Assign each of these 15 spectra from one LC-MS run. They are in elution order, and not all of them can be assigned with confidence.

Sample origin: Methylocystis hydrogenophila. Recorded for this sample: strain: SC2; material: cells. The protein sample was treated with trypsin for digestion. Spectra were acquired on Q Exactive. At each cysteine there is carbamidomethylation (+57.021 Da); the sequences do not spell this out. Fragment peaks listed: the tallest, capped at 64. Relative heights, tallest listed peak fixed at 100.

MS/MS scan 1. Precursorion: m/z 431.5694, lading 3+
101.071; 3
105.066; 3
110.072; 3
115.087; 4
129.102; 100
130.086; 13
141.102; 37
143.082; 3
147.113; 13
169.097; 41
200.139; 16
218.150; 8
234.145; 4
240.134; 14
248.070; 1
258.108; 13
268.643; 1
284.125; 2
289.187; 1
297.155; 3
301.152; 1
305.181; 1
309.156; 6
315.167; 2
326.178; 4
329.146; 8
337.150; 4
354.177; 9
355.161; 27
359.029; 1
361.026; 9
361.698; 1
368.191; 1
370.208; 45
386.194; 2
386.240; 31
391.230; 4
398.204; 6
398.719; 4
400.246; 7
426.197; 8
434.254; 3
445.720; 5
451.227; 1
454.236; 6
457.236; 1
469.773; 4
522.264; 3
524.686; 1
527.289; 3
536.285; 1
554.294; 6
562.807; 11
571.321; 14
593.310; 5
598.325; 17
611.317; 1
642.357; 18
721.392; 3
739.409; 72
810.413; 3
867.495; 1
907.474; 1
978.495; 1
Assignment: PAADAKPAGQPAAK (confidence 0.99)
Mods: none
Formula: C56H93N17O18
Fragment matches: 147.113 [y1 +K]; 218.150 [y2 +A]; 289.187 [y3 +A]; 386.240 [y4 +P]; 571.321 [y6 +GQ]; 642.357 [y7 +A]; 739.409 [y8 +P]; 370.208 [y8²⁺]; 434.254 [y9²⁺ +K]; 469.773 [y10²⁺ +A]; 527.289 [y11²⁺ +D]; 562.807 [y12²⁺ +A]; 598.325 [y13²⁺ +A]; 169.097 [b2 +PA]; 240.134 [b3 +A]; 355.161 [b4 +D]; 426.197 [b5 +A]; 554.294 [b6 +K]; 326.178 [b7²⁺ +P]; 361.698 [b8²⁺ +A]; 454.236 [b10²⁺ +GQ]; 129.102 [y1-H2O]; 130.086 [y1-NH3]; 200.139 [y2-H2O]; 337.150 [b4-H2O]; 536.285 [b6-H2O]; 268.643 [b6-H2O²⁺]; 445.720 [b10-NH3²⁺]; 141.102 [a2]; 398.204 [a5]; 115.087 [internal AA-CO]; 143.082 [internal AA]; 258.108 [internal AAD]; 297.155 [internal QPA]; 315.167 [internal DAK]; 329.146 [internal AADA]; 354.177 [internal PAGQ]; 368.191 [internal QPAA]; 451.227 [internal PAGQP]; 522.264 [internal PAGQPA]; 101.071 [Q immonium]

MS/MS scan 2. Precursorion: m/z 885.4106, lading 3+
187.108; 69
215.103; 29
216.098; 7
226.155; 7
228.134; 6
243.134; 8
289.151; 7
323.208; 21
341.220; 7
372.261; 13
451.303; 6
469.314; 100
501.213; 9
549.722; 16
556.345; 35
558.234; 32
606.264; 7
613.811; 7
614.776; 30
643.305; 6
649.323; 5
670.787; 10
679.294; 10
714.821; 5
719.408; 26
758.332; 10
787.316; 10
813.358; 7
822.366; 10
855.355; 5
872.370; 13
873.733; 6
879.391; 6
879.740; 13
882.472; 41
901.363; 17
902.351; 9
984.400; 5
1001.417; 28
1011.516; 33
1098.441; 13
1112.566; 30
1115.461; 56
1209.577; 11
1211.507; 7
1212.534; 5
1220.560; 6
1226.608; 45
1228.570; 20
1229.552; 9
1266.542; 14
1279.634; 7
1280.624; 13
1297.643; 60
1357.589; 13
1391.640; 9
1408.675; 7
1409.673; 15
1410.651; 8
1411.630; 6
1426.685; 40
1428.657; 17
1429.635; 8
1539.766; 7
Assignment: no peptide assigned

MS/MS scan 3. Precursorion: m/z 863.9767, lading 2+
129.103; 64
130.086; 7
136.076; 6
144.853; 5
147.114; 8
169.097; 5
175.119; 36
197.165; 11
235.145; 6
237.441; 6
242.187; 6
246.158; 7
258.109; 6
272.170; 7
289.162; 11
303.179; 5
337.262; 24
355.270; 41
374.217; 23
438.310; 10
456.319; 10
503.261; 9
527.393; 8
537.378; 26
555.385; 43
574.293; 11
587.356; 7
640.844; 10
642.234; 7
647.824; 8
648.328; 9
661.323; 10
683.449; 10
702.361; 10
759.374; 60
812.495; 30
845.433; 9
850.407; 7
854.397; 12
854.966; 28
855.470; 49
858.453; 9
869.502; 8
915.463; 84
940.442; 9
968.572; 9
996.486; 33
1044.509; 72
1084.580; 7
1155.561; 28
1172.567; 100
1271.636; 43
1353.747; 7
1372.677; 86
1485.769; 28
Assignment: no reliable match

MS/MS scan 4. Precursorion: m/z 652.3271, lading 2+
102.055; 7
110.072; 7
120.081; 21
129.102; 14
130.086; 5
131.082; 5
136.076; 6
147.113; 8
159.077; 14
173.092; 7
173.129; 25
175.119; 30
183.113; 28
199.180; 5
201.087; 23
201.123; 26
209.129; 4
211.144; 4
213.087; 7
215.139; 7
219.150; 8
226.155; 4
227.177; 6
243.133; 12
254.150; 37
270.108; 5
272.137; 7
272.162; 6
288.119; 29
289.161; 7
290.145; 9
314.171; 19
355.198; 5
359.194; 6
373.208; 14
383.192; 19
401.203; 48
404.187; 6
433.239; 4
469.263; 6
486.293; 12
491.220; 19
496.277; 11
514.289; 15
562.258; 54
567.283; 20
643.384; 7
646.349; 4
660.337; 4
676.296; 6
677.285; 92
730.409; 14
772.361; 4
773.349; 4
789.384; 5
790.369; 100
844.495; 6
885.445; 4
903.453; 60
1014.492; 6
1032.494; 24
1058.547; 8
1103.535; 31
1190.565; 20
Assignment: LSAELLDASN(+0.98)NR (confidence 0.70); else LSAELLDASNN(+0.98)R (confidence 0.30)
Too few site-determining ions to place the modification firmly.
Fragment matches (best match): 175.119 [y1 +R]; 289.161 [y2 +N]; 404.187 [y3 +N(+0.98)]; 491.220 [y4 +S]; 562.258 [y5 +A]; 677.285 [y6 +D]; 790.369 [y7 +L]; 903.453 [y8 +L]; 1032.494 [y9 +E]; 1103.535 [y10 +A]; 1190.565 [y11 +S]; 201.123 [b2 +LS]; 272.162 [b3 +A]; 401.203 [b4 +E]; 514.289 [b5 +L]; 272.137 [y2-NH3]; 772.361 [y7-H2O]; 773.349 [y7-NH3]; 885.445 [y8-H2O]; 1014.492 [y9-H2O]; 183.113 [b2-H2O]; 254.150 [b3-H2O]; 383.192 [b4-H2O]; 496.277 [b5-H2O]; 173.129 [a2]; 373.208 [a4]; 486.293 [a5]; 131.082 [internal SA-CO]; 159.077 [internal SA]; 173.092 [internal AE-CO]; 199.180 [internal LL-CO]; 201.087 [internal AE]; 215.139 [internal EL-CO]; 227.177 [internal LL]; 243.133 [internal EL]; 270.108 [internal SAE-H2O]; 288.119 [internal SAE]; 314.171 [internal AEL]; 102.055 [E immonium]

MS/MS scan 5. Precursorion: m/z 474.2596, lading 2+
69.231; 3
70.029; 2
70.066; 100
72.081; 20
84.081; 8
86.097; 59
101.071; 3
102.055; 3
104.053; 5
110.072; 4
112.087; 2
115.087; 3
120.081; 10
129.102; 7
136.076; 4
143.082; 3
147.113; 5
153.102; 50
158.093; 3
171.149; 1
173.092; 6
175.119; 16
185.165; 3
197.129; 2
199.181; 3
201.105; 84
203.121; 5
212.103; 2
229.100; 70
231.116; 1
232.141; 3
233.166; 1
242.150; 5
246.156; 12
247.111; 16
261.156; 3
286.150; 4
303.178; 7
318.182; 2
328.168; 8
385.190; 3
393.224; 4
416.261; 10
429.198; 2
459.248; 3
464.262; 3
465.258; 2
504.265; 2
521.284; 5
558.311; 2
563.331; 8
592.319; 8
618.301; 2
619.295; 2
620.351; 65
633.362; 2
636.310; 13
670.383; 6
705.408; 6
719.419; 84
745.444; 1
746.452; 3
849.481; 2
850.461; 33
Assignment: PMVGFIAGR (confidence 0.99)
Mods: none
Formula: C43H70N12O10S
Fragment matches: 175.119 [y1 +R]; 232.141 [y2 +G]; 303.178 [y3 +A]; 416.261 [y4 +I]; 563.331 [y5 +F]; 620.351 [y6 +G]; 719.419 [y7 +V]; 850.461 [y8 +M]; 229.100 [b2 +PM]; 328.168 [b3 +V]; 385.190 [b4 +G]; 158.093 [y1-NH3]; 286.150 [y3-NH3]; 201.105 [a2]; 465.258 [prec-H2O²⁺]; 203.121 [internal MV-CO]; 231.116 [internal MV]; 242.150 [internal IAG]; 318.182 [internal GFI]; 70.066 [P immonium]; 72.081 [V immonium]; 86.097 [L/I immonium]; 104.053 [M immonium]; 112.087 [R-NH3 immonium]; 120.081 [F immonium]

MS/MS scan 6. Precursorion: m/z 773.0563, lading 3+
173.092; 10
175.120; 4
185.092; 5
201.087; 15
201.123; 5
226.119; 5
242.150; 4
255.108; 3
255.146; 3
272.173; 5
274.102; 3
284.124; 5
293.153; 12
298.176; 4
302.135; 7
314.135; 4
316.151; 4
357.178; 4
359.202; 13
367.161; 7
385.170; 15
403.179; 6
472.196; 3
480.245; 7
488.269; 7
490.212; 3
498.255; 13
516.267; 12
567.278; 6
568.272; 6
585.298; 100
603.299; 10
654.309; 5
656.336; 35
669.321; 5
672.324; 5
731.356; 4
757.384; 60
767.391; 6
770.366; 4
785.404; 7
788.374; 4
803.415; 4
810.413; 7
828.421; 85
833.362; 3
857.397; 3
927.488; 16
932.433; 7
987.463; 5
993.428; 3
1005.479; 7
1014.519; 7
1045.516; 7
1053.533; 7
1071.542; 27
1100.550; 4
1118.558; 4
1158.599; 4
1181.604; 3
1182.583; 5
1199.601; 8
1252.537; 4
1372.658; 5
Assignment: AE(+14.02)STLSSLSDLQGSVATAPESPR (confidence 0.45)
Fragment matches: 175.120 [y1 +R]; 272.173 [y2 +P]; 359.202 [y3 +S]; 585.298 [y5 +PE]; 293.153 [y5²⁺]; 656.336 [y6 +A]; 757.384 [y7 +T]; 828.421 [y8 +A]; 927.488 [y9 +V]; 1014.519 [y10 +S]; 1071.542 [y11 +G]; 1199.601 [y12 +Q]; 302.135 [b3 +AE(+14.02)S]; 403.179 [b4 +T]; 516.267 [b5 +L]; 603.299 [b6 +S]; 803.415 [b8 +SL]; 1005.479 [b10 +SD]; 1118.558 [b11 +L]; 255.146 [y2-NH3]; 568.272 [y5-NH3]; 810.413 [y8-H2O]; 1053.533 [y11-H2O]; 1182.583 [y12-NH3]; 284.124 [b3-H2O]; 385.170 [b4-H2O]; 498.255 [b5-H2O]; 672.324 [b7-H2O]; 785.404 [b8-H2O]; 987.463 [b10-H2O]; 1100.550 [b11-H2O]; 1372.658 [b14-H2O]; 488.269 [a5]; 173.092 [internal AT]; 185.092 [internal SP]; 201.123 [internal LS]; 242.150 [internal LQ]; 314.135 [internal PES]; 316.151 [internal LSD]; 357.178 [internal DLQ]

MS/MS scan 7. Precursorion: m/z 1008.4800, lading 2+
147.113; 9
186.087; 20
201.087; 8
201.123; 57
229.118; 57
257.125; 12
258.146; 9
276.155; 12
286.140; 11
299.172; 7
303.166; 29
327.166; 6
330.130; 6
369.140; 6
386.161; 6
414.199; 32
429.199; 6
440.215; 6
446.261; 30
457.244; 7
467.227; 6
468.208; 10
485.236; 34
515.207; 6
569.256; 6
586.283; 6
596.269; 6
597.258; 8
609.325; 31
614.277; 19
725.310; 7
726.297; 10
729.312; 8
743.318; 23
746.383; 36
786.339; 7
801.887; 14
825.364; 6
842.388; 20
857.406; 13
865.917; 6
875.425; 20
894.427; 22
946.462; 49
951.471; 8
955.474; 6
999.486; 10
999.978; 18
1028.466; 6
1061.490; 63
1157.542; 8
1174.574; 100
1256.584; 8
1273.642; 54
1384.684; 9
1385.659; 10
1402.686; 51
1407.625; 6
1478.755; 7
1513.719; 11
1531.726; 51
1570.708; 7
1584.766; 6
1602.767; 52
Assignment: unassigned

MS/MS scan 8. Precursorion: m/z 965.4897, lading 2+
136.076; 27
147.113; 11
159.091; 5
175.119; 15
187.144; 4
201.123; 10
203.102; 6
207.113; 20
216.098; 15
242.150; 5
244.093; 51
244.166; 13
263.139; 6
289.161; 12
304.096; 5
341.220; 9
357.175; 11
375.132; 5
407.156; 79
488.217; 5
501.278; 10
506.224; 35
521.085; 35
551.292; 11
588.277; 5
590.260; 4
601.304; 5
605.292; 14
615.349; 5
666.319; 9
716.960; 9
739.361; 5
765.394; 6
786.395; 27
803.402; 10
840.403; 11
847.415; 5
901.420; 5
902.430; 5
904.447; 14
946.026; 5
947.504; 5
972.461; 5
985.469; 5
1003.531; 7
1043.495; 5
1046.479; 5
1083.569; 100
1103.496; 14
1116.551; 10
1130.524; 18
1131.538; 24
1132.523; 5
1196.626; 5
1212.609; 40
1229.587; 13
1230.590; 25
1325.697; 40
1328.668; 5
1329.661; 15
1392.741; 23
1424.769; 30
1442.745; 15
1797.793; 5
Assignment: NEYVVLEPE(+14.02)EVAQATPK (confidence 0.45); else NEYVVLEPEE(+14.02)VAQATPK (confidence 0.45)
Too few site-determining ions to place the modification firmly.
Fragment matches (best match): 147.113 [y1 +K]; 244.166 [y2 +P]; 615.349 [y6]; 1083.569 [y10]; 1212.609 [y11 +E]; 1325.697 [y12 +L]; 1424.769 [y13 +V]; 244.093 [b2 +NE]; 407.156 [b3 +Y]; 506.224 [b4 +V]; 605.292 [b5 +V]; 847.415 [b7 +LE]; 488.217 [b4-H2O]; 216.098 [a2]; 263.139 [internal YV]; 136.076 [Y immonium]

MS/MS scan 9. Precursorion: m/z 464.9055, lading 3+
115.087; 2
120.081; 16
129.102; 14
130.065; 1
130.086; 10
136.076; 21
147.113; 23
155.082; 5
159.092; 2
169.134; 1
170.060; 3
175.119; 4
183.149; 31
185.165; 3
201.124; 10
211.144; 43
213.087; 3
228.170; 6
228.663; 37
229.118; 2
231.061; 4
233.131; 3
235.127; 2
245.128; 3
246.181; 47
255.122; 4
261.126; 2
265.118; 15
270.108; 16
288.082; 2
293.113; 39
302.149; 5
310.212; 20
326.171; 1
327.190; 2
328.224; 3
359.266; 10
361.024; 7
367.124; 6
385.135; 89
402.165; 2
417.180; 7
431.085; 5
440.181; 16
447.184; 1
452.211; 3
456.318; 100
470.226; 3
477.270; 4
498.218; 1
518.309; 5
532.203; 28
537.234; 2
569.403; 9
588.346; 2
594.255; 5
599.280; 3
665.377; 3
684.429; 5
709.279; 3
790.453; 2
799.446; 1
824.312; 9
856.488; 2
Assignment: none found

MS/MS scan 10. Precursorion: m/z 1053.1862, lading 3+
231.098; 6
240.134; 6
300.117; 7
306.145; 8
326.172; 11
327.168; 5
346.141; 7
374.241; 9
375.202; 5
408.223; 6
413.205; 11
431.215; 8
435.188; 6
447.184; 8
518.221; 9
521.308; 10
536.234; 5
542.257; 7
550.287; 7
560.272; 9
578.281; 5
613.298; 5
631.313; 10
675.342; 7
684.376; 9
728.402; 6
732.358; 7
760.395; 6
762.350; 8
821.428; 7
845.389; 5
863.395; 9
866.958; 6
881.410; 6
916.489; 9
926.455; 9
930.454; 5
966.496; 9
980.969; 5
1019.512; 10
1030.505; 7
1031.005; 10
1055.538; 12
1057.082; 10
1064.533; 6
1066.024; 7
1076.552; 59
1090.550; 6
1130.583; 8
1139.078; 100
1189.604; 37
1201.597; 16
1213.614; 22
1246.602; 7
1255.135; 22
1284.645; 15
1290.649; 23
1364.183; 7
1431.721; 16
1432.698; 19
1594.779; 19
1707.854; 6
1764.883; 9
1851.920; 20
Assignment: LTESYAM(+15.99)TPAASVSGLYLAHPSAHYFGVAK selected as M+2 (confidence 0.80); else LTESYAMTP(+15.99)AASVSGLYLAHPSAHYFGVAK selected as M+2 (confidence 0.10)
Too few site-determining ions to place the modification firmly.
Fragment matches (best match): 374.241 [y4]; 521.308 [y5 +F]; 684.376 [y6 +Y]; 821.428 [y7 +H]; 1076.552 [y10 +PSA]; 1213.614 [y11 +H]; 1284.645 [y12 +A]; 431.215 [b4]; 326.172 [b3-H2O]; 413.205 [b4-H2O]; 240.134 [internal PAA]; 327.168 [internal PAAS]; 346.141 [internal M(+15.99)TP]; 375.202 [internal FGVA]

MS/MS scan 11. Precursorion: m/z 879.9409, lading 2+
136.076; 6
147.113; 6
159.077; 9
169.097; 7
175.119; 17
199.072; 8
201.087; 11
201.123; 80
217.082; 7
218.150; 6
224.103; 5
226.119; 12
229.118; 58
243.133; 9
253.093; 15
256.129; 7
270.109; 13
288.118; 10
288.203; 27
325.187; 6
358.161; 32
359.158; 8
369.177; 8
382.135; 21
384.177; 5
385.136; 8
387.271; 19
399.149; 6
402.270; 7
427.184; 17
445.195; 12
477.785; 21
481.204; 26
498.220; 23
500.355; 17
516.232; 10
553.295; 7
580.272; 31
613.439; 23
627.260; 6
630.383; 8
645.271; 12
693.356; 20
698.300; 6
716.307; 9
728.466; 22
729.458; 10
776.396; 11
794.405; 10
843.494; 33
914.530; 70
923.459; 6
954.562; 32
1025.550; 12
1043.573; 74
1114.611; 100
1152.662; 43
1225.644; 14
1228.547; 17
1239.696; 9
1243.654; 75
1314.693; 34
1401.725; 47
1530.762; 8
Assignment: no peptide assigned

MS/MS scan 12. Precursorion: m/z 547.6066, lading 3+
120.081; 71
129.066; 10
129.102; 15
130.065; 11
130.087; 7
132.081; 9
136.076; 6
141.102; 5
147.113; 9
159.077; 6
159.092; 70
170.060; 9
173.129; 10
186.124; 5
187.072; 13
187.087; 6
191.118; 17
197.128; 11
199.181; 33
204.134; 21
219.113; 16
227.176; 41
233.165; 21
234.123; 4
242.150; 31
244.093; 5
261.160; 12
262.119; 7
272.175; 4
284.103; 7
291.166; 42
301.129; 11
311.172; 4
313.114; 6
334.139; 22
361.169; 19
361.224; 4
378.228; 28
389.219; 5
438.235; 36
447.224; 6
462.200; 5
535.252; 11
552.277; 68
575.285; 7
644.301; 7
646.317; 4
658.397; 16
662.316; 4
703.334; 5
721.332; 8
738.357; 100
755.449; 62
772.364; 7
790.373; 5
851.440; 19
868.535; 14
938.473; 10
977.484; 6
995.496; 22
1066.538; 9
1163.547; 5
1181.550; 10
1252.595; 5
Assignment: unassigned

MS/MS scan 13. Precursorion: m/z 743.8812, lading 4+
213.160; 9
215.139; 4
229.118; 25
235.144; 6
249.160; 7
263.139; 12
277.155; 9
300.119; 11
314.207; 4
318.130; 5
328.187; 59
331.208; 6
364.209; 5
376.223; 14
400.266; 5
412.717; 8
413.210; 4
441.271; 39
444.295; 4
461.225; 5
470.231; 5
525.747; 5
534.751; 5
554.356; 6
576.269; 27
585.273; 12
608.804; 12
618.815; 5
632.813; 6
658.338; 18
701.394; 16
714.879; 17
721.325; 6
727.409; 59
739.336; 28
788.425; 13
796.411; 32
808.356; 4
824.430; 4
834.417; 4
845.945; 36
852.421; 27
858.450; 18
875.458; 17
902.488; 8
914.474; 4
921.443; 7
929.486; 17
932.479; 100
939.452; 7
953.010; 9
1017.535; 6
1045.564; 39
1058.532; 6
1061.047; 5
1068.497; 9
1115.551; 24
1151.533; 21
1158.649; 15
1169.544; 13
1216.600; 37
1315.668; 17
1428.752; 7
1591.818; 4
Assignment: unidentified

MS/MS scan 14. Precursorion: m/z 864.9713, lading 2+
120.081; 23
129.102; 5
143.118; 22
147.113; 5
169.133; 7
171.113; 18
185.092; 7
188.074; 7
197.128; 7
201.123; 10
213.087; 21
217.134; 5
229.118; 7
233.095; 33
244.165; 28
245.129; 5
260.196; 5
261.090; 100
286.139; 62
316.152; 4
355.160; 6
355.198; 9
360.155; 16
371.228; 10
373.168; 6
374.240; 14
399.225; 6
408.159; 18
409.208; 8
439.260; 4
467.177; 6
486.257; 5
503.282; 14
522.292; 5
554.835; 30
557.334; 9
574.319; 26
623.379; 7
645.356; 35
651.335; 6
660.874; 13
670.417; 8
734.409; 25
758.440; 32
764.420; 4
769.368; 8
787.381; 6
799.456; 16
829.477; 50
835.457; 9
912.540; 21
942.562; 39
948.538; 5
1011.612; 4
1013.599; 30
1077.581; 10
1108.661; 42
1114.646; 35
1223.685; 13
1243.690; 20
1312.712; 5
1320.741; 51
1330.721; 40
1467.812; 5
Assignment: unknown

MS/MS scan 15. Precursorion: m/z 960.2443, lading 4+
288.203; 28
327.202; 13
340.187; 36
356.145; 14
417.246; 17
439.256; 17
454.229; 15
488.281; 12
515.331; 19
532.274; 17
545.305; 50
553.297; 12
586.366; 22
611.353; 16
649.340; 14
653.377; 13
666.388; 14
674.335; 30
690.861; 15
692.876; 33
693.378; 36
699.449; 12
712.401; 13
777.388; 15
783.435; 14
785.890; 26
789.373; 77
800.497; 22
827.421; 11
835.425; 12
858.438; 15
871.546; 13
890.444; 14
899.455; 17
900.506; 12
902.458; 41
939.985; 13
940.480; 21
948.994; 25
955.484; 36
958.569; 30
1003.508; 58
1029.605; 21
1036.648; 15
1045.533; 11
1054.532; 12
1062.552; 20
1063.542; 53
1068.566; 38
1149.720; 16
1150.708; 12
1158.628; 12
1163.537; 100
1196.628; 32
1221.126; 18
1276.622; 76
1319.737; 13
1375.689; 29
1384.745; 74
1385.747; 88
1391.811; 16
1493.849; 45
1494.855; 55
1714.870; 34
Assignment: KTGPGAVTAGDIQVTGDVQVLN(+0.98)PELVICTLDEGAEIR selected as M+1 (confidence 0.70); else KTGPGAVTAGDIQVTGDVQ(+0.98)VLNPELVICTLDEGAEIR selected as M+1 (confidence 0.15)
Fragment matches (best match): 288.203 [y2 +IR]; 417.246 [y3 +E]; 488.281 [y4 +A]; 545.305 [y5 +G]; 789.373 [y7 +DE]; 902.458 [y8 +L]; 1003.508 [y9 +T]; 1163.537 [y10 +C]; 1276.622 [y11 +I]; 1375.689 [y12 +V]; 1714.870 [y15 +PEL]; 1221.126 [y22²⁺]; 611.353 [b7]; 712.401 [b8 +T]; 783.435 [b9 +A]; 955.484 [b11 +GD]; 1068.566 [b12 +I]; 1196.628 [b13 +Q]; 327.202 [internal VQV]; 340.187 [internal PEL]; 439.256 [internal PELV]